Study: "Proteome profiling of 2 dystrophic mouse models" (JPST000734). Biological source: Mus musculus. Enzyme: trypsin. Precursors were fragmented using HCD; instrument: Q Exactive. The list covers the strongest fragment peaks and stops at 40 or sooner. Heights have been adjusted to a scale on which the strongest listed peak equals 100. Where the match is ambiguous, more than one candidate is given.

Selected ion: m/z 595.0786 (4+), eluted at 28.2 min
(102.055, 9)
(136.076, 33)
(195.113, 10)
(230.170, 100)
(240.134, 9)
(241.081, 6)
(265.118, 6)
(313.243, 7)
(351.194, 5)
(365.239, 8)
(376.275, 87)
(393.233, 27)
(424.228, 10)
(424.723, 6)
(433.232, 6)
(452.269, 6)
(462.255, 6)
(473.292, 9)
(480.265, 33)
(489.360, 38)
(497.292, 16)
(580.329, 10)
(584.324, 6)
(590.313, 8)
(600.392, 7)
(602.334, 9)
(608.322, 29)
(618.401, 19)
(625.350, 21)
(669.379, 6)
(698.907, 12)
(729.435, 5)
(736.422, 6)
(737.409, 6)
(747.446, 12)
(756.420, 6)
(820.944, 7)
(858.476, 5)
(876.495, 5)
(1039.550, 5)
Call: YSEK(tmt)EDK(tmt)YEEEIK(tmt) (high)
Modifications: a TMT 6/10/11-plex tag on K4, a TMT 6/10/11-plex tag on K7 and a TMT 6/10/11-plex tag on K13 | Molecular formula: C98[13C]12H172N19[15N]3O35 | Backbone bonds with an ion: 9 of 12
Fragment annotation: tag ion at 230.170, y1 at 376.275, y2 at 489.360, Imm-Y at 136.076, y3 at 618.401, y7++ at 698.907, y4 at 747.446, internal DK(tmt) at 473.292, Imm-E at 102.055, internal K(tmt)ED at 602.334, y3-H2O at 600.392, y9++ at 820.944, y8++ at 756.420, b5-H2O++ at 424.723, b4 at 737.409, internal K(tmt)ED-H2O at 584.324, y5 at 876.495, y5-H2O at 858.476, y6 at 1039.550, y4-H2O at 729.435